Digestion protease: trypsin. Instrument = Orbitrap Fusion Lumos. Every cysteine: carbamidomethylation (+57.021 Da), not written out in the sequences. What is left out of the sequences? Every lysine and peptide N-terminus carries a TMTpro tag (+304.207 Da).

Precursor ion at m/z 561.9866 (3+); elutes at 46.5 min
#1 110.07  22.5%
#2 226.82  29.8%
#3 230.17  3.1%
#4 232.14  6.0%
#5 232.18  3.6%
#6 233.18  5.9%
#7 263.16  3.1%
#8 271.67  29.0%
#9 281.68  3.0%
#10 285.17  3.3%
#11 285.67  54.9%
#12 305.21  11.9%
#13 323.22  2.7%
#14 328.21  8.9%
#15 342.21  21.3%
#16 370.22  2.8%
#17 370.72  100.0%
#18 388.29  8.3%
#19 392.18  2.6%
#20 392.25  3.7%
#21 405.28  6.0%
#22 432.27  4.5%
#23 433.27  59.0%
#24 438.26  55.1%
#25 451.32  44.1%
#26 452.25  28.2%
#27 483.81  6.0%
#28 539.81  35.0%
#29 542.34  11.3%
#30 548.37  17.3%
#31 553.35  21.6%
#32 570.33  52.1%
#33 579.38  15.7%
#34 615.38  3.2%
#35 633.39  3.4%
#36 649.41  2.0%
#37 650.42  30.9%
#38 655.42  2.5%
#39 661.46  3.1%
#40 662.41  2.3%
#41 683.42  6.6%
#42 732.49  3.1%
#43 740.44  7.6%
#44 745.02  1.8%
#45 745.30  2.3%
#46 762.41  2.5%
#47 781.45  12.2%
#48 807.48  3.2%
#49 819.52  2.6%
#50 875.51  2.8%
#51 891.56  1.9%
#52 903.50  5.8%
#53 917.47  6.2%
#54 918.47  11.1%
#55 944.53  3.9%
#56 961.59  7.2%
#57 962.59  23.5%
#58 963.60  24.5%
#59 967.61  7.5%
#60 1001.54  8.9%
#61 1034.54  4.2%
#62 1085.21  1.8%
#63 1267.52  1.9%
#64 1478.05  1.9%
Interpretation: QHLGYMAQK (99%)
Modifications: only the fixed ones | Theoretical neutral mass: 1682.9423 Da | Bonds covered: 8 of 8 | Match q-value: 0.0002 | Precursor neutral mass: 1682.938 Da
Annotated peaks:
451.32,y1 +K
579.38,y2 +Q
650.42,y3 +A
781.45,y4 +M
1001.54,y6 +GY
433.27,b1 +Q
570.33,b2 +H
285.67,b2^2
683.42,b3 +L
342.21,b3^2
740.44,b4 +G
370.72,b4^2
903.50,b5 +Y
452.25,b5^2
1034.54,b6 +M
281.68,y2-NH3^2
633.39,y3-NH3
405.28,a1
542.34,a2
655.42,a3
875.51,a5
110.07,immonium H
305.21,whole tag